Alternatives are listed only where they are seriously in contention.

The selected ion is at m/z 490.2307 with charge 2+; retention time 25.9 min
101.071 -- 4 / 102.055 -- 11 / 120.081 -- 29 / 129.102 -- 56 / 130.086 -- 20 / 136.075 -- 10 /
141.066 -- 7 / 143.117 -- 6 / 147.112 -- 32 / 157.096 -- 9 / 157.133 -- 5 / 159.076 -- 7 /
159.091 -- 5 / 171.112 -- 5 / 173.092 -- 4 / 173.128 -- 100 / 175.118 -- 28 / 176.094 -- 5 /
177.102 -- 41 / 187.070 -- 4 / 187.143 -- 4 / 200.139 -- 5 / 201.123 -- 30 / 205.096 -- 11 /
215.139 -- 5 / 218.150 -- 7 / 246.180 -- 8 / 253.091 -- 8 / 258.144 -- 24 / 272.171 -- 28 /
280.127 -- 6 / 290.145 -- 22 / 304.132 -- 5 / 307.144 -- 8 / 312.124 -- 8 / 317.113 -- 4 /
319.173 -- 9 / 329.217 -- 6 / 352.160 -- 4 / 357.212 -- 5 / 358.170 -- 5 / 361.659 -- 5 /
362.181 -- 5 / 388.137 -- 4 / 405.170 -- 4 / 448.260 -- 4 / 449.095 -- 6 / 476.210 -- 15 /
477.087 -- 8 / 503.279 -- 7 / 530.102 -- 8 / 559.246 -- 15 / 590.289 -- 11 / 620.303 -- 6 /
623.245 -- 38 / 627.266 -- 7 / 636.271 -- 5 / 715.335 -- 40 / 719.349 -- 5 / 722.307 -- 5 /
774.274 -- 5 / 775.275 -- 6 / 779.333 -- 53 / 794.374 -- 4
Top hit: SLGVM(+15.99)ADDR (firm)
Error: +2.9 ppm
Share of listed intensity explained: 47%
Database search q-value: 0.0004
Observed mass: 978.447 Da
Order taken from the database: S1-L2
Fragment ions:
173.128: a2
175.118: y1
201.123: b2
258.144: b3
280.127: y5-CH4SO++
290.145: y2
304.132: internal GVM(+15.99)
312.124: y5++
329.217: a4
357.212: b4
361.659: y6++
405.170: y3
476.210: y4
559.246: y5-CH4SO
623.245: y5
715.335: y7-CH4SO
722.307: y6
779.333: y7

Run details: Source species: Marchantia polymorpha. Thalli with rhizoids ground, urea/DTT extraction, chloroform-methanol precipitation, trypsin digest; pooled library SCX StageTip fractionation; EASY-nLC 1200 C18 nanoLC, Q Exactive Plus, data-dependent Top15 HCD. Sample conditions: run type: fraction series; material: thallus with rhizoids; pooled conditions: Tak-1, Tak-2, Mpfer-1, Mpmri-1; extract: strong cation exchange fractionation; fraction: SCX fraction 5. Digested with trypsin. The instrument was Q Exactive Plus, and the fragmentation method was HCD.